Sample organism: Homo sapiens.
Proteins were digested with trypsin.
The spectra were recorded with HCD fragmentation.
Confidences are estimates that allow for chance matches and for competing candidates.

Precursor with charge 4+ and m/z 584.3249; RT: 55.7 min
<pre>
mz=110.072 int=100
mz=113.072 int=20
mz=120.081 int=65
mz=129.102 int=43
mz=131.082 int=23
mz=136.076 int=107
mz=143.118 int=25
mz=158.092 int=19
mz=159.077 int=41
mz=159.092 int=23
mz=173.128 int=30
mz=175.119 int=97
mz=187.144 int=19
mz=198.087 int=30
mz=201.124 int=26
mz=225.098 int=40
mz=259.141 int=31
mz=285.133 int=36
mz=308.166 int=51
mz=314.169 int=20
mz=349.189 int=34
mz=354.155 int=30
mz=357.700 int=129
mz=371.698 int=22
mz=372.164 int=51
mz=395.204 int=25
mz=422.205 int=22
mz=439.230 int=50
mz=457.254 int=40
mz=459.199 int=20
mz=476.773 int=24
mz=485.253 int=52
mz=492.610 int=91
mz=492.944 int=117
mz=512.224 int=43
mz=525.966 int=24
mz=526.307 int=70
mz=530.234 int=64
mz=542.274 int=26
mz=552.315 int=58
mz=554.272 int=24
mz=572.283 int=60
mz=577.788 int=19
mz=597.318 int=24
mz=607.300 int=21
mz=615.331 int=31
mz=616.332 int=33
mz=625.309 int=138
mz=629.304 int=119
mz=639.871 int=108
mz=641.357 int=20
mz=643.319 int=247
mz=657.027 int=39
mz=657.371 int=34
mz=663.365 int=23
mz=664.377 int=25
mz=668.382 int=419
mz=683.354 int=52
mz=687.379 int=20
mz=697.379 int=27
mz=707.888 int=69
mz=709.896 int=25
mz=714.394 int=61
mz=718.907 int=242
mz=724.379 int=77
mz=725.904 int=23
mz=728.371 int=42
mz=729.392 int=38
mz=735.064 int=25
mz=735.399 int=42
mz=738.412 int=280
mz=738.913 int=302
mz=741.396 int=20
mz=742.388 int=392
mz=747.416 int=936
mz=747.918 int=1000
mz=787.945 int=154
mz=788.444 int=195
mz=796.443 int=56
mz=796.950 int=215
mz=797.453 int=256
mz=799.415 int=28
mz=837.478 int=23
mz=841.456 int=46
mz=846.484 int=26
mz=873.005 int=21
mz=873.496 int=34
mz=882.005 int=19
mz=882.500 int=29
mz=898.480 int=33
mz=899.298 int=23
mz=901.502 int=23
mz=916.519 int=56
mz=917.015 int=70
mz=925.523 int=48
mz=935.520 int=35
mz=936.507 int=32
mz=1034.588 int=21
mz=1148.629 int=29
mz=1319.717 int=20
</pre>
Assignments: {"175.12": "y(1) +R", "439.23": "y(3) +YT", "552.32": "y(4) +L", "683.35": "y(5) +M", "796.44": "y(6) +L", "476.77": "y(7) 2+ +R", "526.31": "y(8) 2+ +V", "639.87": "y(10) 2+ +LN", "668.38": "y(11) 2+ +G", "718.91": "y(12) 2+ +T", "747.42": "y(13) 2+ +G", "796.95": "y(14) 2+ +V", "846.48": "y(15) 2+ +V", "882.01": "y(16) 2+ +A", "925.52": "y(17) 2+ +S", "201.12": "b(2) +LS", "485.25": "b(4) +FH", "572.28": "b(5) +S", "643.32": "b(6) +A", "742.39": "b(7) +V", "371.70": "b(7) 2+", "841.46": "b(8) +V", "898.48": "b(9) +G", "158.09": "y(1)-NH3", "259.14": "y(2)-NH3", "422.21": "y(3)-NH3", "935.52": "y(7)-NH3", "1034.59": "y(8)-NH3", "1148.63": "y(9)-NH3", "709.90": "y(12)-H2O 2+", "738.41": "y(13)-H2O 2+", "787.95": "y(14)-H2O 2+", "788.44": "y(14)-NH3 2+", "837.48": "y(15)-H2O 2+", "873.01": "y(16)-H2O 2+", "873.50": "y(16)-NH3 2+", "916.52": "y(17)-H2O 2+", "917.02": "y(17)-NH3 2+", "554.27": "b(5)-H2O", "625.31": "b(6)-H2O", "724.38": "b(7)-H2O", "173.13": "a(2)", "457.25": "a(4)", "714.39": "a(7)", "131.08": "SA-CO internal", "159.08": "SA internal", "225.10": "HS internal", "285.13": "FH internal", "354.16": "SFH-H2O internal", "372.16": "SFH internal", "395.20": "HSAV internal", "459.20": "SFHS internal", "110.07": "immonium H", "120.08": "immonium F", "136.08": "immonium Y", "738.91": "y(13)-H2O 2+ isotope", "747.92": "y(13) 2+ isotope", "797.45": "y(14) 2+ isotope", "882.50": "y(16) 2+ isotope"}
Assignment: LSFHSAVVGTGLNVRLMLYTR
Confidence: secure
Molecular formula: C105H172N30O28S; Error: +1.2 ppm; Share of listed intensity explained: 81%; Taxon: Homo sapiens; Order not fixed by the main ion series: L1-S2, F3-H4, L12-N13, Y19-T20